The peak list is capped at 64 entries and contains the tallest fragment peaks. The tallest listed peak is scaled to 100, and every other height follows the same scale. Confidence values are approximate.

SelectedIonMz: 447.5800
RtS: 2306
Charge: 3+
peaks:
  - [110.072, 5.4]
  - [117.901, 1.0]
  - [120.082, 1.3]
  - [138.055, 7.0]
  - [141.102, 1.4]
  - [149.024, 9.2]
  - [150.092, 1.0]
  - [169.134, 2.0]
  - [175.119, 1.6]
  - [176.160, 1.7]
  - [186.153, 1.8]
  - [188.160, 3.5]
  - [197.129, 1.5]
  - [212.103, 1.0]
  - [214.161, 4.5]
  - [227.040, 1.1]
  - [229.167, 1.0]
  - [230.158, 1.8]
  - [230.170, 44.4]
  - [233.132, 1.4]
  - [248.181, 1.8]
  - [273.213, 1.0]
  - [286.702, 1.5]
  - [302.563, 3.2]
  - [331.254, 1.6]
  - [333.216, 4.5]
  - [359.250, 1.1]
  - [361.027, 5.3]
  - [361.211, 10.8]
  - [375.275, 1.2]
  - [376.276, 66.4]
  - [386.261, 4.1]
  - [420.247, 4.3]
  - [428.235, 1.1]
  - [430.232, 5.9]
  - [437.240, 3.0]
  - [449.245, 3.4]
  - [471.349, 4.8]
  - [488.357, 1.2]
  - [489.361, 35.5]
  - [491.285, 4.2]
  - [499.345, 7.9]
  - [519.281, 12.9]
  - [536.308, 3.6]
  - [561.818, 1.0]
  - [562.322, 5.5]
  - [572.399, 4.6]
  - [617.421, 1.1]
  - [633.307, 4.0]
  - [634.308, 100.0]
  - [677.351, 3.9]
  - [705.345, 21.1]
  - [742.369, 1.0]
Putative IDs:
  [TMT6plex]-MSADAM[Oxidation]LK[TMT6plex] [90%]
PTMs: a TMT 6/10/11-plex tag on the N-terminus, oxidation on M6 and a TMT 6/10/11-plex tag on K8
Precursor mass error: -4.7 ppm
Matched intensity: 76%
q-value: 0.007
Protein match: Troponin I, fast skeletal muscle (Tnni2, P13412)
Measured neutral mass: 1339.718 Da
Stretches of unproven order: S2-A3
Peak annotations: b(4) = 634.308; y(1) = 376.276; tag ion = 230.170; y(2) = 489.361; b(5) = 705.345; b(3) = 519.281; b(1) = 361.211; b(2)-H2O = 430.232; y(2)-H2O = 471.349; y(3)-CH4SO = 572.399; a(1) = 333.216; a(2) = 420.247; a(3) = 491.285; a(5) = 677.351; y(1)-NH3 = 359.250

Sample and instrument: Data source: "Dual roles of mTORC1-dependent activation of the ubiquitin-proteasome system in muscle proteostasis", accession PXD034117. Origin (species): Mus musculus. Conditions of this sample: material: skeletal muscle. The peptides result from digestion with trypsin. MS instrument: Q Exactive HF.